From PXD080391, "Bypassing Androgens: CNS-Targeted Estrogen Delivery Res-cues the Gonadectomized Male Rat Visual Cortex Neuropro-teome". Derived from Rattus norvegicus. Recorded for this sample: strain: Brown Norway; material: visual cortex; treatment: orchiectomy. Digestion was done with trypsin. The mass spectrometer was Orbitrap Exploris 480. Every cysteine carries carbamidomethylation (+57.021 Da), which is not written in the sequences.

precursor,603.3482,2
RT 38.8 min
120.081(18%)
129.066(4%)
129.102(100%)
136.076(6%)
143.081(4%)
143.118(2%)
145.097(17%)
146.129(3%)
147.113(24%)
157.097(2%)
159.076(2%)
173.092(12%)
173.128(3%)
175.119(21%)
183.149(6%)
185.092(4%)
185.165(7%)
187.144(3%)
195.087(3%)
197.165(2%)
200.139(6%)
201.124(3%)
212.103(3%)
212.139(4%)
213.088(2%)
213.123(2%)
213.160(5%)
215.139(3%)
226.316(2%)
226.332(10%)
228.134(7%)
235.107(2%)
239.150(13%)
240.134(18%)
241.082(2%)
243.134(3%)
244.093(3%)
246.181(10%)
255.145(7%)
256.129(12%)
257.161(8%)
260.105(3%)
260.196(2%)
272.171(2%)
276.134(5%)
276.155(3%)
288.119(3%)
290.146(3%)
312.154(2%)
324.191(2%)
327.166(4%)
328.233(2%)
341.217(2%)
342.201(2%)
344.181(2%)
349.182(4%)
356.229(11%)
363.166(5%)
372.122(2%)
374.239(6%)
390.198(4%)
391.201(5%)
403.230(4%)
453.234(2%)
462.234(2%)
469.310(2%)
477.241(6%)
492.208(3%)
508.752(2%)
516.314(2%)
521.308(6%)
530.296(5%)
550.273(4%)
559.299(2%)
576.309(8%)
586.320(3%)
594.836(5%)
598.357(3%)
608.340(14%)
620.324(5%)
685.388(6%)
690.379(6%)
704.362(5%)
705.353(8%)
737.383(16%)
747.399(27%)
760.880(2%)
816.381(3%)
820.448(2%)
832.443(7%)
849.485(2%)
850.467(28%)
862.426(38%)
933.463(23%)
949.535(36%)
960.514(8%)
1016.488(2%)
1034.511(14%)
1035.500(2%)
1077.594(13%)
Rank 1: KQVLESFQVK (0.99)
Monoisotopic mass: 1204.6816 Da
Explained intensity: 48%
Backbone bonds with an ion: 9 of 9
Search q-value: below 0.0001
Neutral mass: 1204.682 Da
Residues whose order the peaks leave open: none
Annotation: y1 = 147.113; y2 = 246.181; y3 = 374.239; y4 = 521.308; y5 = 608.340; y6 = 737.383; y7 = 850.467; y8 = 949.535; y9 = 1077.594; b2 = 257.161; b3 = 356.229; b4 = 469.310; b5 = 598.357; b6 = 685.388; b8 = 960.514; b9^2 = 530.296; y1-18 = 129.102; b2-18 = 239.150; b2-17 = 240.134; a3 = 328.233; parent-17^2 = 594.836; internal VLE-18 = 324.191; internal QVL = 341.217; internal VLE = 342.201; internal SFQ = 363.166; internal SFQV = 462.234; internal ESFQ = 492.208; imm F = 120.081
Probable second peptide in the scan: ATTADGSSILDR/2 at m/z 603.80, with b2 = 173.092; y1 = 175.119; y2 = 290.146; y3 = 403.230; y4 = 516.314; y6 = 690.379; y7 = 747.399; y8 = 862.426; y9 = 933.463; y10 = 1034.511